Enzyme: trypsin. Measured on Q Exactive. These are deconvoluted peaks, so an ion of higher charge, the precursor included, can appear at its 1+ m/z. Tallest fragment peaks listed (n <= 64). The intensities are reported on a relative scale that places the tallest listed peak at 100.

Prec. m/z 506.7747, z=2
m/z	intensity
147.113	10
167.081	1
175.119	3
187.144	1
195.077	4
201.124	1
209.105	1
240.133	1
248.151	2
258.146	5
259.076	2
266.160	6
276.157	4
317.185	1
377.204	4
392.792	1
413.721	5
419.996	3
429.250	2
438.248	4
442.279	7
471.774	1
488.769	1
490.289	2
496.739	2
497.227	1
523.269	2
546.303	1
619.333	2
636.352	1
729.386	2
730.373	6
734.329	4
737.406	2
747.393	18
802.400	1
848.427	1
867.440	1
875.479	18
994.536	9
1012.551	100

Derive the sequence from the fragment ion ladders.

The precursor is at m/z 506.7747, its charge is 2+, and its neutral mass is 1011.535 Da.

Beginning at water plus a proton (19.018), read the y ions from the C-terminus:
y1 147.113: +128.095 = K
y2 276.157: +129.044 = E
y3 377.204: +101.047 = T
y4 490.289: +113.085 = L/I
y5 619.333: +129.044 = E
y6 747.393: +128.060 = Q
y7 875.479: +128.086 = K
Last y ion to whole peptide (MH+): 137.06 = H

Take a proton (1.007) as the start and read the b series from the N-terminus:
b2 266.160: +265.153 = tentatively H + K, order unknown
b4 523.269: +257.109 = tentatively A + W, or E + Q, order unknown
b5 636.352: +113.083 = L/I
b6 737.406: +101.054 = T
Gap between the last b ion and the whole peptide (MH+, less water): 257.13 = tentatively A + W, or E + K, order unknown

matched_peptide = HKQELTEK; calculated_mass = 1011.535 Da. The ladders do not distinguish L from I.

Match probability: 0.99
Fragment ions:
147.113	y1
248.151	b2-H2O
258.146	y2-H2O
266.160	b2
276.157	y2
377.204	y3
429.250	y7-H2O++
438.248	y7++
490.289	y4
523.269	b4
619.333	y5
636.352	b5
729.386	y6-H2O
730.373	y6-NH3
737.406	b6
747.393	y6
848.427	b7-H2O
875.479	y7
1012.551	precursor